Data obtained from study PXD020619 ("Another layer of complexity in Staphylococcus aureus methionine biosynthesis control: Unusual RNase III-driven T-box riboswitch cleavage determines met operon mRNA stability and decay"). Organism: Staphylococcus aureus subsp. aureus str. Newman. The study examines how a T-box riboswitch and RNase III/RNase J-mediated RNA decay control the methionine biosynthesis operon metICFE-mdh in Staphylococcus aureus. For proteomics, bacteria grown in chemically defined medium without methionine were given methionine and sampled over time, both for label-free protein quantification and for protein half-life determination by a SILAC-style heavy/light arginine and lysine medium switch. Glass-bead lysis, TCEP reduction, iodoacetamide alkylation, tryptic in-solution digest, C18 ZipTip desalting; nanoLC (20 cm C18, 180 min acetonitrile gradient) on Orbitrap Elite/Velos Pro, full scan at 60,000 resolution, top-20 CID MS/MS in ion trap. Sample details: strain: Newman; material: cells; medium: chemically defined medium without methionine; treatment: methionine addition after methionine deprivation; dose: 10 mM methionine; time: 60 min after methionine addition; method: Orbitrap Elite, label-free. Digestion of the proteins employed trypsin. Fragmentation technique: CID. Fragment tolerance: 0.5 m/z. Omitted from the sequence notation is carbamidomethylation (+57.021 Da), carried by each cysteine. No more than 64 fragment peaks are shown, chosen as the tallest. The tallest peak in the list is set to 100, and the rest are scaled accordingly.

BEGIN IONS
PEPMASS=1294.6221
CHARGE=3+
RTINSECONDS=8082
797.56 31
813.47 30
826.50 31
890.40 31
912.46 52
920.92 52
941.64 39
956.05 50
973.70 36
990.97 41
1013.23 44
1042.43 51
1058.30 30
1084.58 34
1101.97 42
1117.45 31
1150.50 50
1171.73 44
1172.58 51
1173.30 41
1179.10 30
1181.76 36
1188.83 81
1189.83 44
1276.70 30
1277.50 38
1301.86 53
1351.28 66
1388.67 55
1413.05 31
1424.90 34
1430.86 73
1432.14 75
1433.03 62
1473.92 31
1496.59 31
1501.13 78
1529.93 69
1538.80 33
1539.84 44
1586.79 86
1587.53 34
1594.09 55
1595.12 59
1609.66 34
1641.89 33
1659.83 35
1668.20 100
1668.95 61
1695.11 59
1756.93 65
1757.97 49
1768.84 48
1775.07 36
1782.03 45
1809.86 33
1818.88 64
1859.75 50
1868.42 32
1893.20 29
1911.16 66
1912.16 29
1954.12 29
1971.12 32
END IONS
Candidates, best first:
1. AFQSLYN[+0.9840]GHYNQDFATIESTYELSQEELDKIVK, about even
2. AFQSLYNGHYNQ[+0.9840]DFATIESTYELSQEELDKIVK, less likely
3. AFQSLYNGHYN[+0.9840]QDFATIESTYELSQEELDKIVK, less likely
Source protein: ATP synthase subunit delta (atpH, A6QIV0) | Protein's organism: Staphylococcus aureus | Neutral mass: 3880.844 Da
Explained peaks (first sequence): 956.05 (y16++), 973.70 (y8+), 1172.58 (y20++), 1179.10 (y30+++), 1188.83 (y10+), 1189.83 (y10+ iso1), 1301.86 (y11+), 1430.86 (y12+), 1501.13 (y25++), 1539.84 (b13+), 1586.79 (y27++), 1594.09 (y13+), 1595.12 (y13+ iso1), 1695.11 (y14+), 1768.84 (y30++), 1782.03 (y15+), 1818.88 (b31++), 1868.42 (b32++), 1893.20 (y16-H2O+), 1911.16 (y16+), 1912.16 (y16+ iso1), 1954.12 (b17-H2O+)